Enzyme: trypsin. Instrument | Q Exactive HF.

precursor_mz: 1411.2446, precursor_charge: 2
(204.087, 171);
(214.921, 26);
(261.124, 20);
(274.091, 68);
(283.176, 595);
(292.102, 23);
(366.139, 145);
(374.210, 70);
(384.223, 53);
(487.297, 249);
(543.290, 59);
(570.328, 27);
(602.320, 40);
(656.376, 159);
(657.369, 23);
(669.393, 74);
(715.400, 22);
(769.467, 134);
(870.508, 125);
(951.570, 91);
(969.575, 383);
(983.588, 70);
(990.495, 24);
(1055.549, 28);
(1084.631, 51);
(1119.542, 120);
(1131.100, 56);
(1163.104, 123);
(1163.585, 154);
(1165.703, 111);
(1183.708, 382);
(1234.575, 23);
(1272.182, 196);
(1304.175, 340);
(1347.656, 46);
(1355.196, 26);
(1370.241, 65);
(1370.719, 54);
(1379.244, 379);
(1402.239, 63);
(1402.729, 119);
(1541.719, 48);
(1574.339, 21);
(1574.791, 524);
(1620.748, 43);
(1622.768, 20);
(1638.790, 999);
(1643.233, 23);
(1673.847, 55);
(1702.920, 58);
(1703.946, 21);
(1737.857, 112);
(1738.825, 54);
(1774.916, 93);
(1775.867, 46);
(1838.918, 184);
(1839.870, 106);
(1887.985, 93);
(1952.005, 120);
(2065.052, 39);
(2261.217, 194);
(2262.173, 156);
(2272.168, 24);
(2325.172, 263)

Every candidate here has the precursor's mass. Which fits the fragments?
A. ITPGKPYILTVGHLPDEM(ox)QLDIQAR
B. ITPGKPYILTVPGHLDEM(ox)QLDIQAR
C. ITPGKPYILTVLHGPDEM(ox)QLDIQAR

Option B: ITPGKPYILTVPGHLDEM(ox)QLDIQAR. How many b and y ions match? 20 for A, 23 for B and 20 for C.

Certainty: 99%
Ions assigned: 374.210 [y3], 487.297 [y4], 602.320 [y5], 715.400 [y6], 990.495 [y8], 1119.542 [y9], 1234.575 [y10], 1347.656 [y11], 1541.719 [y13], 1638.790 [y14], 1737.857 [y15], 1838.918 [y16], 1952.005 [y17], 2065.052 [y18], 2325.172 [y20], 1163.104 [y20 2+], 1304.175 [y23 2+], 870.508 [b8], 983.588 [b9], 1084.631 [b10], 1183.708 [b11], 669.393 [b13 2+], 1702.920 [b16], 1055.549 [y9-CH4SO], 1574.791 [y14-CH4SO], 1620.748 [y14-H2O], 1673.847 [y15-CH4SO], 1887.985 [y17-CH4SO], 1131.100 [y20-CH4SO 2+], 1272.182 [y23-CH4SO 2+], 1165.703 [b11-H2O], 1379.244 [precursor-CH4SO 2+], 1402.239 [precursor-H2O 2+], 1402.729 [precursor-NH3 2+], 261.124 [internal-PY], 283.176 [internal-PGK], 384.223 [internal-TPGK], 543.290 [internal-PGKPY], 656.376 [internal-PGKPYI]